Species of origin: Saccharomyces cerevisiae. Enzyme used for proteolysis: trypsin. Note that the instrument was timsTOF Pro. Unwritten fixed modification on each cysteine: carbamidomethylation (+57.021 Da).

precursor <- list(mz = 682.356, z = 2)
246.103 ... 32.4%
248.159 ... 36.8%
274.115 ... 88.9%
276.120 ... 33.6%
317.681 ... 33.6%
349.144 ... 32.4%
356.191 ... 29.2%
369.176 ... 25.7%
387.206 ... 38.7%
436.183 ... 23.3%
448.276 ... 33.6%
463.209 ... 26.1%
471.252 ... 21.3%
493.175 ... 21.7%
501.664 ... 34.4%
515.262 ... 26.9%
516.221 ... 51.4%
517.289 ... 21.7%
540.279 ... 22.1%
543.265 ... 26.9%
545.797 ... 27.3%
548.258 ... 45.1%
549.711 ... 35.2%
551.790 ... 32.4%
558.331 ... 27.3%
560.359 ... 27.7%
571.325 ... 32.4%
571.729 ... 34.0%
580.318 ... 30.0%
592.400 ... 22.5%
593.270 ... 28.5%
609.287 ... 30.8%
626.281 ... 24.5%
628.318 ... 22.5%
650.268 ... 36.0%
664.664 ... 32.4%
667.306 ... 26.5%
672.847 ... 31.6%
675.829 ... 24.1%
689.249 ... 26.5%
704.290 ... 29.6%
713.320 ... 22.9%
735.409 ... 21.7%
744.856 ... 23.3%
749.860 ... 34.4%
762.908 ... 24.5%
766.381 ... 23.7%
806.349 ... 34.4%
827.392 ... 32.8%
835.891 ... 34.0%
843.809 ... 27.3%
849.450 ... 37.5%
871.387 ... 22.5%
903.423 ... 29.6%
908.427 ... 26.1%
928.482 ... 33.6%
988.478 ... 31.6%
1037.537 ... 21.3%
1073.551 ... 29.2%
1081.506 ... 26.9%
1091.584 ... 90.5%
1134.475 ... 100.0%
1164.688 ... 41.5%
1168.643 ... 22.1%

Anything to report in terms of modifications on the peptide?
No modification to report.

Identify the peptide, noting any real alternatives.
SWLQNTWISTK, 99%

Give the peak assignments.
y2 248.16
b2 274.12
y5++ 317.68
b3 387.21
y4 448.28
b4 515.26
y9++ 545.80
b6-NH3 713.32
y6 735.41
y7 849.45
y9-NH3 1073.55

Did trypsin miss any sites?
It has none.